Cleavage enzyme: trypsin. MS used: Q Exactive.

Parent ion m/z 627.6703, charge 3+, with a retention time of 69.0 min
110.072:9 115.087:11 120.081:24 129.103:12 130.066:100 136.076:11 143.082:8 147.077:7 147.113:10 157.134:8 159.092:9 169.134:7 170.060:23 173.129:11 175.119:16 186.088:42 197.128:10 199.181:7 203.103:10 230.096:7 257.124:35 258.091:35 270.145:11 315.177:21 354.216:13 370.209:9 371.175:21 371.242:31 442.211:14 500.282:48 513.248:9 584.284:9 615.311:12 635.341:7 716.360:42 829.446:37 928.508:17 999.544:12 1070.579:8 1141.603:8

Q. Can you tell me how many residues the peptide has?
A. Peptide length = 18 residues.

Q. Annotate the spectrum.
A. 175.119 is y1, 371.242 is y3, 500.282 is y4, 615.311 is y5, 716.360 is y6, 829.446 is y7, 928.508 is y8, 999.544 is y9, 1070.579 is y10, 1141.603 is y11, 186.088 is b2, 257.124 is b3, 370.209 is b4, 354.216 is y3-NH3, 115.087 is int AA-CO, 143.082 is int AA, 169.134 is int PV-CO, 197.128 is int PV, 230.096 is int PC[Carbamidomethyl]-CO, 258.091 is int PC[Carbamidomethyl], 371.175 is int LPC[Carbamidomethyl], 442.211 is int ALPC[Carbamidomethyl], 513.248 is int PC[Carbamidomethyl]IAA, 584.284 is int PC[Carbamidomethyl]IAAA

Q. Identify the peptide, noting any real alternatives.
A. NAALPC[Carbamidomethyl]IAAAVLTDEPVR (confidence 99%)